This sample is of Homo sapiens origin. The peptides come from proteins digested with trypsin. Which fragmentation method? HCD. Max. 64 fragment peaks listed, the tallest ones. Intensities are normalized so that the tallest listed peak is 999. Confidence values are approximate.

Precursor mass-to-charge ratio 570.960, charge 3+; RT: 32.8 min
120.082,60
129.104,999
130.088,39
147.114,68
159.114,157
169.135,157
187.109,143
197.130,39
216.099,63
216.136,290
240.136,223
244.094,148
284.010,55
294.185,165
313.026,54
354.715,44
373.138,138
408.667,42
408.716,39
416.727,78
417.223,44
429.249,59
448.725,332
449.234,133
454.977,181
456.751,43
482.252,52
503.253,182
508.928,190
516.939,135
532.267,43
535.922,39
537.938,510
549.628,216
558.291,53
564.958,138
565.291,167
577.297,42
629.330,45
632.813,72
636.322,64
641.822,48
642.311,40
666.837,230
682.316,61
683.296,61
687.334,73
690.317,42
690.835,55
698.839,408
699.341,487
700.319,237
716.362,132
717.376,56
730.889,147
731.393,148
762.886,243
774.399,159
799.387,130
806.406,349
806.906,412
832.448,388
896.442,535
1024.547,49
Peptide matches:
1. VSKNEEKPVQMM[+15.9949]FK | 55%
2. VSKNEEKPVQM[+15.9949]MFK | 40%
The peaks do not settle the modification site.
Precursor neutral mass: 1709.858 Da
Fragment assignments under the best match: [(120.082, "F immonium"), (129.104, "y1-H2O"), (130.088, "y1-NH3"), (147.114, "y1"), (159.114, "a2"), (187.109, "b2"), (294.185, "y2"), (373.138, "int NEE"), (416.727, "y7-CH4SO++"), (429.249, "b4"), (448.725, "y7++"), (456.751, "b8++"), (508.928, "y12+++"), (537.938, "y13+++"), (549.628, "p-CH4SO+++"), (558.291, "b5"), (564.958, "p-H2O+++"), (565.291, "p-NH3+++"), (577.297, "y9++"), (632.813, "y10-H2O++"), (636.322, "y5-CH4SO"), (641.822, "y10++"), (666.837, "y11-CH4SO++"), (683.296, "y5-NH3"), (687.334, "b6"), (690.317, "y11-NH3++"), (698.839, "y11++"), (699.341, "y11++ M+1"), (700.319, "y5"), (730.889, "y12-CH4SO++"), (731.393, "y12-CH4SO++ M+1"), (762.886, "y12++"), (799.387, "y6"), (806.406, "y13++"), (806.906, "y13++ M+1"), (832.448, "y7-CH4SO"), (896.442, "y7"), (1024.547, "y8")]